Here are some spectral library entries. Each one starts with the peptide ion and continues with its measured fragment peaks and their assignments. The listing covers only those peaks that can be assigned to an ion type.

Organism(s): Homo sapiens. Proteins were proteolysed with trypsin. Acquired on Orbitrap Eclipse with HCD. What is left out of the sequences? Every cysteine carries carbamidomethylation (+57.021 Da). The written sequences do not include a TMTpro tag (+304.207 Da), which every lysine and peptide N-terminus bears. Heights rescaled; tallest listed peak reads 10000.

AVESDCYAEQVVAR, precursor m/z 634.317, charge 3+
```
[136.075, 10000] imm Y
[475.319, 8848] b2
[772.430, 8086] y7
[604.362, 6895] b3
[376.251, 6743] b1
[701.393, 5332] y6
[806.420, 4907] b5
[175.119, 3838] y1
[572.351, 3625] y5
[935.492, 3076] y8
[345.224, 2874] y3
[966.450, 2847] b6
[444.292, 2747] y4
[246.156, 2739] y2
[691.394, 1942] b4
[329.145, 1578] internal-AEQ
[938.454, 1318] a6
[229.129, 1189] y2-NH3
[258.108, 1091] internal-EQ
[348.256, 1078] a1
[555.324, 1078] y5-NH3
[305.214, 1012] intact tag
[428.213, 1005] internal-AEQV
[673.383, 880] b4-H2O
[240.098, 878] internal-EQ-H2O
[201.087, 809] internal-AE
[203.066, 778] internal-SD
[683.383, 774] y6-H2O
[447.325, 770] a2
[328.198, 767] y3-NH3
[1095.522, 726] y9
[576.367, 701] a3
[158.092, 671] y1-NH3
```
Match probability: 0.99